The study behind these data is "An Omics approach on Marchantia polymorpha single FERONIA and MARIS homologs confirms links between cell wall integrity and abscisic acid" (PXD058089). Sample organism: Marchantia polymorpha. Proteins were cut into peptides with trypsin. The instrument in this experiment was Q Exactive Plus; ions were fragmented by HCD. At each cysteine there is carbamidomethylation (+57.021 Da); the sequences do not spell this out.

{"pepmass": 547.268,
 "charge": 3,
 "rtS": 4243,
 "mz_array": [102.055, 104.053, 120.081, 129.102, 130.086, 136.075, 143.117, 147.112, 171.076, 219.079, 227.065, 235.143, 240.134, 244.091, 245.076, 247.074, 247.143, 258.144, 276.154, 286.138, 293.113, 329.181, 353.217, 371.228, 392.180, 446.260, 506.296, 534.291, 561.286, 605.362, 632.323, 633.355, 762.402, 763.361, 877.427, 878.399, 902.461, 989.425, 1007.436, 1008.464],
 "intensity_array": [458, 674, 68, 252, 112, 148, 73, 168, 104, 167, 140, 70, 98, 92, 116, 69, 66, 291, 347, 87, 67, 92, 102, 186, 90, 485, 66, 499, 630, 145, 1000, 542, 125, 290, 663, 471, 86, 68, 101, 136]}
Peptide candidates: {"KLEYVEDMADGIEK": "99%"}
Modified residues: none
Calculated monoisotopic mass: 1638.7811 Da
Share of listed intensity explained: 88%
Cleavages seen: 10 of 13
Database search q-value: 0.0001
Precursor neutral mass: 1638.782 Da
Marked peaks: imm E 102.055; imm M 104.053; y1-H2O+ 129.102; y1-NH3+ 130.086; imm Y 136.075; y1+ 147.112; internal DM-CO 219.079; internal ED-H2O 227.065; internal ADG 244.091; internal ED 245.076; internal DM 247.074; y2-H2O+ 258.144; y2+ 276.154; internal DGI 286.138; internal EY 293.113; b3-H2O+ 353.217; b3+ 371.228; internal EYV 392.180; y4+ 446.260; a4+ 506.296; b4+ 534.291; y5+ 561.286; a5+ 605.362; y6+ 632.323; b5+ 633.355; b6+ 762.402; y7+ 763.361; b7+ 877.427; y9-H2O+ 989.425; y9+ 1007.436; b8+ 1008.464